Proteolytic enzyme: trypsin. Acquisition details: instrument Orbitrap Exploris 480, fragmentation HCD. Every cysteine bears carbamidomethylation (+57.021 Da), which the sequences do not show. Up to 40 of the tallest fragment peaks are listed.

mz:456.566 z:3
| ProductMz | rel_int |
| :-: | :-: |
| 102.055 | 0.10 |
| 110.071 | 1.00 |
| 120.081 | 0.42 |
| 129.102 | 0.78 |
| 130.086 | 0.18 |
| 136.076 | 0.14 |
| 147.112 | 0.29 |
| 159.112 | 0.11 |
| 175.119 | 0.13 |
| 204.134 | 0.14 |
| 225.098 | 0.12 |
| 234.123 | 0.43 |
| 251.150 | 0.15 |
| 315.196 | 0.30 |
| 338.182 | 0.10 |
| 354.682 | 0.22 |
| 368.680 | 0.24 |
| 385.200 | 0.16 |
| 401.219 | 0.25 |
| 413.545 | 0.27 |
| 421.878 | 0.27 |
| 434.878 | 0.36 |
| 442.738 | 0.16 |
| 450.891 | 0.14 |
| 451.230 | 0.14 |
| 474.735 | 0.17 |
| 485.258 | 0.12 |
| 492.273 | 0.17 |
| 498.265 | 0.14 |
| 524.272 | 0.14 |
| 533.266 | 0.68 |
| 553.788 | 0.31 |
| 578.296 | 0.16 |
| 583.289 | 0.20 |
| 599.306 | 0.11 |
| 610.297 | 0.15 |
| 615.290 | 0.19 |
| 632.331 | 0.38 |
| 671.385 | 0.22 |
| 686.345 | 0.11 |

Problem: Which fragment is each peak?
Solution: 147.11: y1; 204.13: y2; 533.27: y6; 632.33: y7; 385.20: y8++; 485.26: y10++; 553.79: y11++; 368.68: b6++; 129.10: y1-H2O; 130.09: y1-NH3; 234.12: a2; 450.89: parent-NH3+++; 225.10: int. HS; 251.15: int. IH; 338.18: int. HSI; 110.07: H immonium; 120.08: F immonium

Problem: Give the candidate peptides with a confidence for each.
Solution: NFHSIHVGGTNGK
Probability correct: 99%

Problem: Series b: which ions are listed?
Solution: b6.

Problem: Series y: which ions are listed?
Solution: y1, y2, y6, y7, y8, y10 and y11.

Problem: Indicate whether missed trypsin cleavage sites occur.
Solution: None.

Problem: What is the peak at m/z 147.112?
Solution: The peak at m/z 147.112 is y1: the last residue (K), charge 1+.